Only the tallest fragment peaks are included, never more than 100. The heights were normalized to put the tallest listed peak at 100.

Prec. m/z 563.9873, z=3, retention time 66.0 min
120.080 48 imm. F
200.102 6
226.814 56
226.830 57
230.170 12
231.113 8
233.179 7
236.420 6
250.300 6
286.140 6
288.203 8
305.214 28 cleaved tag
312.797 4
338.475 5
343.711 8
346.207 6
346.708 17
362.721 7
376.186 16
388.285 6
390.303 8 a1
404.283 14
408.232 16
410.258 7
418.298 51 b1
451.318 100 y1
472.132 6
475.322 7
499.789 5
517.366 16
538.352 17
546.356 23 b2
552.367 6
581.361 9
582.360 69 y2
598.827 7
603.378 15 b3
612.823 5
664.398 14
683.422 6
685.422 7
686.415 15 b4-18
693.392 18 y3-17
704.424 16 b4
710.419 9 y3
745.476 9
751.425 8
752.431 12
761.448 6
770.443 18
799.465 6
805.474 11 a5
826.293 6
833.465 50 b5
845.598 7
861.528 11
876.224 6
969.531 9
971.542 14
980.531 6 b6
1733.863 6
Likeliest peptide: [+304.2071]-LQGTEFQMK[+304.2071]
Est. probability: 99%
Formula: C63[13C]14H126N14[15N]4O21S
Monoisotopic mass: 1688.9417 Da
Error: -0.9 ppm
Intensity explained: 48%
Bonds covered: 8 of 8
From protein: methylated-DNA--[protein]-cysteine S-methyltransferase (ogt, Q6MQS1)
Protein's organism: Bdellovibrio bacteriovorus
Observed mass: 1688.940 Da

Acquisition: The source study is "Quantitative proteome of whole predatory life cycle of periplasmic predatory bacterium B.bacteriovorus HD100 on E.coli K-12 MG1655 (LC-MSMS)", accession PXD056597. The sample under study is from Bdellovibrio bacteriovorus HD100. Experimental condition: strain: HD100 and K-12 MG1655; material: cell pellet; genotype: wild type; medium: Ca/HEPES buffer. For digestion, trypsin was used. MS instrument: Orbitrap Fusion Lumos.